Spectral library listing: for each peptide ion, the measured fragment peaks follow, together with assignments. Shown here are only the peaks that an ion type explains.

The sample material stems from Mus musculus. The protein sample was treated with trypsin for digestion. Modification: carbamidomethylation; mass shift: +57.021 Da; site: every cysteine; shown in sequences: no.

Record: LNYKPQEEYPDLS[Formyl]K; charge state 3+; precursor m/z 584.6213
102.06 (int. 0.15) [Imm-E]
129.10 (int. 1.00) [y1-H2O]
130.09 (int. 0.12) [y1-NH3]
136.08 (int. 0.65) [Imm-Y]
147.11 (int. 0.23) [y1]
211.11 (int. 0.14) [b2-NH3]
228.13 (int. 0.22) [b2]
262.14 (int. 0.12) [y2]
355.16 (int. 0.10) [int(PQE)]
375.22 (int. 0.17) [y3]
484.20 (int. 0.09) [int(PQEE)]
587.30 (int. 0.52) [y5]
617.29 (int. 0.21) [y10^2]
681.33 (int. 0.09) [y11^2]
750.37 (int. 0.15) [y6]
1008.45 (int. 0.08) [y8]
1233.56 (int. 0.38) [y10]
Match confidence: good